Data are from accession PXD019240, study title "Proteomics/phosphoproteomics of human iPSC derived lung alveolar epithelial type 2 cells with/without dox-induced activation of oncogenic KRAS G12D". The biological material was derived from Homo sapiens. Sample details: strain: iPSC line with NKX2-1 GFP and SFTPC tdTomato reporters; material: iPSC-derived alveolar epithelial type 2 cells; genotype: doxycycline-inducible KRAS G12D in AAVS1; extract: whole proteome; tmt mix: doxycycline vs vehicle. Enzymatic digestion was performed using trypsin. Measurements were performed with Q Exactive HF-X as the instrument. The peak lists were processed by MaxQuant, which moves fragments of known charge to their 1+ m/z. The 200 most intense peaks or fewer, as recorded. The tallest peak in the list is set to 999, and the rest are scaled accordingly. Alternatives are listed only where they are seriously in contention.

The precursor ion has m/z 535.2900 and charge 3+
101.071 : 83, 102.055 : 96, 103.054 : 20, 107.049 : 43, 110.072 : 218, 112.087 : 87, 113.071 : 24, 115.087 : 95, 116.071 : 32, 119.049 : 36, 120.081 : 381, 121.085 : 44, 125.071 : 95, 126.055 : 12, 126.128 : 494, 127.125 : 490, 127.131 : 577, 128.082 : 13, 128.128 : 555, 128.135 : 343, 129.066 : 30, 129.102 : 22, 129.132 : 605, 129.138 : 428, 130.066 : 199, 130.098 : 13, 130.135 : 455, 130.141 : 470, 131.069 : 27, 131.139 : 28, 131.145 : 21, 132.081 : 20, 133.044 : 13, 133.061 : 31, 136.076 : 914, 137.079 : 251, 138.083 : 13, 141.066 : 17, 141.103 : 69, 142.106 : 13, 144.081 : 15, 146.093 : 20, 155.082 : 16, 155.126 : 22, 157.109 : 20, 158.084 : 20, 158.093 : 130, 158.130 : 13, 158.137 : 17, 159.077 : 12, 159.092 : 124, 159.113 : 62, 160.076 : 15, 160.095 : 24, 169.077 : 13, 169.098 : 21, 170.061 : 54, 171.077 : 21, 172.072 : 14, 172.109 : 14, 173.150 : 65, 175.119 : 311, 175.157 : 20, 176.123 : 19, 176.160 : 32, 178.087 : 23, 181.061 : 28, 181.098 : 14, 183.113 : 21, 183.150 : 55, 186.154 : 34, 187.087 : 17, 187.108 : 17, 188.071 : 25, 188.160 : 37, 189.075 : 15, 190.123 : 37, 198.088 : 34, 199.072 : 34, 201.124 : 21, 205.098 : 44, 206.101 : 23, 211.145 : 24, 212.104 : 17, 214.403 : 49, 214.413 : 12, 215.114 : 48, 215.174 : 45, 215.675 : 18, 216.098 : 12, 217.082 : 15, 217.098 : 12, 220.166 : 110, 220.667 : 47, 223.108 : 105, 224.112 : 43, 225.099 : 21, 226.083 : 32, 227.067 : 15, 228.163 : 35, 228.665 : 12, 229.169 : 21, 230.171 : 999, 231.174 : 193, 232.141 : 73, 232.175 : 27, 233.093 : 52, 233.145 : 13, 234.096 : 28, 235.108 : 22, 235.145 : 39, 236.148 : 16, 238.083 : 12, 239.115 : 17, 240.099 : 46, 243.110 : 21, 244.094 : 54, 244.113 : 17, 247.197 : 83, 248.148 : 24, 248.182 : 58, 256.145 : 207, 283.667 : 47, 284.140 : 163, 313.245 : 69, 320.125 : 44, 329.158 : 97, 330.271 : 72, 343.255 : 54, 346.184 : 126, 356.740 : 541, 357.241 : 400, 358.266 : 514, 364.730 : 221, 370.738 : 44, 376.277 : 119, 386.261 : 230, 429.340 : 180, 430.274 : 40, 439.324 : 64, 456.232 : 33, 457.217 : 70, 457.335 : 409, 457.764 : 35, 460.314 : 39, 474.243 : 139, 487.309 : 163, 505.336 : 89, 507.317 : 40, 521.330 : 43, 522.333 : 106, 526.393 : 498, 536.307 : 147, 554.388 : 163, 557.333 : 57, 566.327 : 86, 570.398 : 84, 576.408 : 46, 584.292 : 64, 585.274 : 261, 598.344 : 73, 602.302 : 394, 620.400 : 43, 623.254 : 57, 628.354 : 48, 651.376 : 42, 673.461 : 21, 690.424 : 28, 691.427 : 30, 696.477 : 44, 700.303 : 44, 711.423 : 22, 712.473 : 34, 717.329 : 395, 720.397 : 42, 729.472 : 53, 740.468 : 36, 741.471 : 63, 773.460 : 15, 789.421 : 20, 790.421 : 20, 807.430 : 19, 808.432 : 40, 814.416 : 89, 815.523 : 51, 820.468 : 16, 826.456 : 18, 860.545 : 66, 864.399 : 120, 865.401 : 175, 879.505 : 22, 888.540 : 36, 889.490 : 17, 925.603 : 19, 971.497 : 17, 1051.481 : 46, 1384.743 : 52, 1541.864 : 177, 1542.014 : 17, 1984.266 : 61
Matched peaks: y1 (175.119) | y2 (232.141) | y3 (346.184) | y4 (474.243) | y5 (602.302) | y6 (717.329) | y7 (864.399) | b2 (457.335) | b3 (554.388) | b4 (740.468) | b4++ (370.738) | y1-H2O (157.109) | y1-NH3 (158.093) | y2-NH3 (215.114) | y3-NH3 (329.158) | y4-H2O (456.232) | y4-NH3 (457.217) | y5-NH3 (585.274) | y6-NH3 (700.303) | b2-H2O (439.324) | b2-H2O++ (220.166) | a1 (330.271) | a2 (429.340) | a3 (526.393) | a4 (712.473) | immonium Q (101.071) | immonium R-NH3 (112.087) | immonium F (120.081) | immonium W (159.092) | intact tag (230.171) | reporter ion (126.128) | reporter ion (127.125) | reporter ion (127.131) | reporter ion (128.128) | reporter ion (128.135) | reporter ion (129.132) | reporter ion (129.138) | reporter ion (130.135) | reporter ion (130.141) | reporter ion (131.139) | reporter ion (131.145) | immonium F 13C (121.085) | immonium W 13C (160.095) | y1 13C (176.123) | b2-H2O++ 13C (220.667) | intact tag 13C (231.174) | intact tag 13C2 (232.175) | y2 13C (233.145)
Interpretation: K[+229.1629]VPWFDQQNGR (prob. 70%); or [+229.1629]-KVPWFDQQNGR (prob. 25%)
Protein match: Histone H1.10 (H1-10, Q92522) | Organism: Homo sapiens